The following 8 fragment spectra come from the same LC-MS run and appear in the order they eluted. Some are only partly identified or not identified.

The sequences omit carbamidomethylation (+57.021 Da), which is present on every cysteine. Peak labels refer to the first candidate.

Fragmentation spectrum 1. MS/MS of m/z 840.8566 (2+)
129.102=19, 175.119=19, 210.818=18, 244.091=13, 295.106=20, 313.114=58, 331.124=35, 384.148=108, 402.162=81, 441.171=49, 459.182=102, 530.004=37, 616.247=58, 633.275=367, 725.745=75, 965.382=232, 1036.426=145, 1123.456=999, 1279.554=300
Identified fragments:
175.119  y1+
633.275  y5+
965.382  y8+
1036.426  y9+
1123.456  y10+
1279.554  y12+
244.091  b2+
331.124  b3+
402.162  b4+
459.182  b5+
616.247  y5-NH3+
313.114  b3-H2O+
384.148  b4-H2O+
441.171  b5-H2O+
Peptide call: [Formyl]-TNSAGVSACATPSNCR
Assignment confidence: good, 85%
Competing matches: none found
Precursor error: -0.3 ppm; Bond coverage: 9 of 15

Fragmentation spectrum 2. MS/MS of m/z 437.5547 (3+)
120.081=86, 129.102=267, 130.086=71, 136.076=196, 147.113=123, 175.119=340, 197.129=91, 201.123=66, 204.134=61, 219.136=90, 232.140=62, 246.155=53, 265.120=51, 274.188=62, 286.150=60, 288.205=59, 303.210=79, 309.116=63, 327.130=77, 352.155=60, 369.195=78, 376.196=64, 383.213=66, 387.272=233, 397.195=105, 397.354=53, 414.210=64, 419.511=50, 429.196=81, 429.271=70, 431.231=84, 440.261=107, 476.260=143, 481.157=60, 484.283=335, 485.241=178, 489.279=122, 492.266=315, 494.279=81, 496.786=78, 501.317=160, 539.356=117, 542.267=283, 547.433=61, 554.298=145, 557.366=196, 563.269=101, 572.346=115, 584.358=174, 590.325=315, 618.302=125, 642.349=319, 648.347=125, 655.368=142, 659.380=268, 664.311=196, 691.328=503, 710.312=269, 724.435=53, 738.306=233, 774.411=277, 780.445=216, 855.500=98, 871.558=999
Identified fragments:
175.119  y1+
274.188  y2+
387.272  y3+
501.317  y4+
572.346  y5+
496.786  y8++
554.298  y9++
738.306  b6+
484.283  y4-NH3+
710.312  a6+
136.076  Imm-Y
Peptide call: SDDRTYANLVR at M+1
Assignment confidence: firm, 99%
Competing matches: none found
Bond coverage: 7 of 10

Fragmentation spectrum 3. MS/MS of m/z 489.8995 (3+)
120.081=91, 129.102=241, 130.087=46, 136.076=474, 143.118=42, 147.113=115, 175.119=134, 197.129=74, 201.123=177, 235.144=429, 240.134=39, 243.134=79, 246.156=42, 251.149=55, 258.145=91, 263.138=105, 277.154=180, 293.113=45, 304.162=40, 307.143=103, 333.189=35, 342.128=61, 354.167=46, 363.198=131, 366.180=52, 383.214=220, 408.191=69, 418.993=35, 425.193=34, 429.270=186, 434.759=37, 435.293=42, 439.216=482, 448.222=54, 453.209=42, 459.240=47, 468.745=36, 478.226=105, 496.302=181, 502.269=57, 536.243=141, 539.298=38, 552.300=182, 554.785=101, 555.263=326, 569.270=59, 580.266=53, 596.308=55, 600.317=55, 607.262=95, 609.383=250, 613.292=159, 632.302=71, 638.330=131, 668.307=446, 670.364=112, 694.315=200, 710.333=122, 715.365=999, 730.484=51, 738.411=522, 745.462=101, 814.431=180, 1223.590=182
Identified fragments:
147.113  y1+
307.143  y2+
408.191  y3+
555.263  y4+
251.149  b2+
366.180  b3+
453.209  b4+
668.307  b6+
129.102  y1-H2O+
130.087  y1-NH3+
536.243  b5-H2O+
120.081  Imm-F
Peptide call: IHDSTNMLFTCK at M+1
Assignment confidence: firm, 99%
Competing matches: none found
Bond coverage: 8 of 11

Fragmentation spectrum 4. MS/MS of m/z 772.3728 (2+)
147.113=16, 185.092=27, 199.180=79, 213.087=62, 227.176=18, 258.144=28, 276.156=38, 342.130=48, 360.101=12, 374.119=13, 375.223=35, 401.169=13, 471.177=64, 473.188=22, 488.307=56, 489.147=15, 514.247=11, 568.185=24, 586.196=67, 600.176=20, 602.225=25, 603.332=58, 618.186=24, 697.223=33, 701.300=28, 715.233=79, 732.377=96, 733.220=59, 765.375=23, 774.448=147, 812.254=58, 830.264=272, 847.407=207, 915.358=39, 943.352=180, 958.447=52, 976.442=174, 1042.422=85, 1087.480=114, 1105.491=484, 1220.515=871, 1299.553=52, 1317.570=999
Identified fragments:
147.113  y1+
276.156  y2+
375.223  y3+
488.307  y4+
603.332  y5+
732.377  y6+
847.407  y7+
976.442  y8+
1105.491  y9+
1220.515  y10+
1317.570  y11+
227.176  b2+
258.144  y2-H2O+
1087.480  y9-H2O+
1299.553  y11-H2O+
199.180  a2+
185.092  int PD-CO
213.087  int PD
342.130  int PDE
360.101  int DED
374.119  int DEE
473.188  int DEDL
489.147  int DEED
586.196  int PDEED
Peptide call: LIPDEEDEDLVEK
Assignment confidence: firm, 99%
Competing matches: none found
Precursor error: +0.6 ppm; Bond coverage: 11 of 12

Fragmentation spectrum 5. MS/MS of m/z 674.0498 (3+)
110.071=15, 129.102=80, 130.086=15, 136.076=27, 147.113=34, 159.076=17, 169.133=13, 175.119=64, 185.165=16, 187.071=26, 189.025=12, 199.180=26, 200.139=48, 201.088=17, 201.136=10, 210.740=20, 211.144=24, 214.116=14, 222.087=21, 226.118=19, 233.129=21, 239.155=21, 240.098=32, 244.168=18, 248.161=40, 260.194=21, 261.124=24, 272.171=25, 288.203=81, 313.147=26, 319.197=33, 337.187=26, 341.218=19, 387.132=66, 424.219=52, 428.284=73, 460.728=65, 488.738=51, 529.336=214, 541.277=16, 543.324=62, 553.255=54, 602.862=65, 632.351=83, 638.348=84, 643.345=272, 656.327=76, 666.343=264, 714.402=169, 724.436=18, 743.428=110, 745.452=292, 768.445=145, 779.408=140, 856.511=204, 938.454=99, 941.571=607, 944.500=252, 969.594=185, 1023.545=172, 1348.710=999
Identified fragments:
147.113  y1+
248.161  y2+
319.197  y3+
529.336  y5+
743.428  y7+
856.511  y8+
969.594  y9+
187.071  b2+
938.454  b9+
129.102  y1-H2O+
130.086  y1-NH3+
240.098  b3-H2O+
233.129  b5-H2O++
460.728  b9-H2O++
159.076  a2+
Peptide call: GEAKPTD[Dehydrated]KEIIIDVPLATK
Assignment confidence: tentative, 50%
Competing matches: GE[Dehydrated]AKPTDKEIIIDVPLATK, speculative, 10%; GEAKPT[Dehydrated]DKEIIIDVPLATK, speculative, 10%; GEAKPTDKE[Dehydrated]IIIDVPLATK, speculative, 10%

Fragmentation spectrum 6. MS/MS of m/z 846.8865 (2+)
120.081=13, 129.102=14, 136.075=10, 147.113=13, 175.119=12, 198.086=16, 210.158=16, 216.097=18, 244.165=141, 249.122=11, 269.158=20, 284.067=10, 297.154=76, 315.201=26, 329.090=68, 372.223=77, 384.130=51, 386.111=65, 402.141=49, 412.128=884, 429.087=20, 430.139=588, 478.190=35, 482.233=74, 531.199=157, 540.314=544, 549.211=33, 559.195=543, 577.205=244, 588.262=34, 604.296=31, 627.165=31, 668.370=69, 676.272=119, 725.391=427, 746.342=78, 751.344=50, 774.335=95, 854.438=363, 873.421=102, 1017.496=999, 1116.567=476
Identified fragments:
147.113  y1+
244.165  y2+
315.201  y3+
372.223  y4+
540.314  y6+
668.370  y8+
725.391  y9+
854.438  y10+
1017.496  y11+
1116.567  y12+
329.090  b3+
430.139  b4+
577.205  b5+
676.272  b6+
129.102  y1-H2O+
412.128  b4-H2O+
559.195  b5-H2O+
402.141  a4+
549.211  a5+
249.122  int TF
297.154  int GAPA
120.081  Imm-F
136.075  Imm-Y
Peptide call: CAN[Ammonia-loss]TFVYEGGAPAGAPK
Assignment confidence: fair, 75%
Competing matches: none found

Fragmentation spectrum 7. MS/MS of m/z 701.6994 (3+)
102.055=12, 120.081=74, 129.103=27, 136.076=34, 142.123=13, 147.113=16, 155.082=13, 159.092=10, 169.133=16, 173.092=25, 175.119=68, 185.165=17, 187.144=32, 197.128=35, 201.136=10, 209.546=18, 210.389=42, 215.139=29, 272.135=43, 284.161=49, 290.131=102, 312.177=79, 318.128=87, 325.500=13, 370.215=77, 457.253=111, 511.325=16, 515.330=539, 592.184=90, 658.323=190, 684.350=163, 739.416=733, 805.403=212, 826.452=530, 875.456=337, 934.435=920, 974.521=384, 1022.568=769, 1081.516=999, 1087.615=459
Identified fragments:
175.119  y1+
457.253  y4+
739.416  y7+
370.215  y7++
826.452  y8+
1022.568  y10+
658.323  b5+
805.403  b6+
934.435  b7+
1081.516  b8+
102.055  a1+
155.082  int PG
169.133  int PV-CO
197.128  int PV
284.161  int PVS
120.081  Imm-F
Peptide call: [Formyl]-TRFPQFEFPVSPGKPGQR
Assignment confidence: speculative, 25%
Competing matches: none found

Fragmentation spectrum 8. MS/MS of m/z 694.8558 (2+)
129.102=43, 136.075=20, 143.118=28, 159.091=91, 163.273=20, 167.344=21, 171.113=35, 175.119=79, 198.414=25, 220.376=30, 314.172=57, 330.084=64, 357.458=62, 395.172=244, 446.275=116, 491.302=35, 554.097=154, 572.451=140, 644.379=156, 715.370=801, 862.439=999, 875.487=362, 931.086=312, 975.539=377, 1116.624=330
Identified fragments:
175.119  y1+
446.275  y4+
715.370  y7+
862.439  y8+
975.539  y9+
395.172  b3-H2O+
159.091  Imm-W
Peptide call: EPWLFGPDVTAR at M+1
Assignment confidence: good, 90%
Competing matches: none found
Bond coverage: 5 of 11

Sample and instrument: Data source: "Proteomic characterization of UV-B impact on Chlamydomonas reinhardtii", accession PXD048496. Taxonomy: Chlamydomonas reinhardtii. The proteins were cleaved with trypsin. The instrument was Q Exactive HF.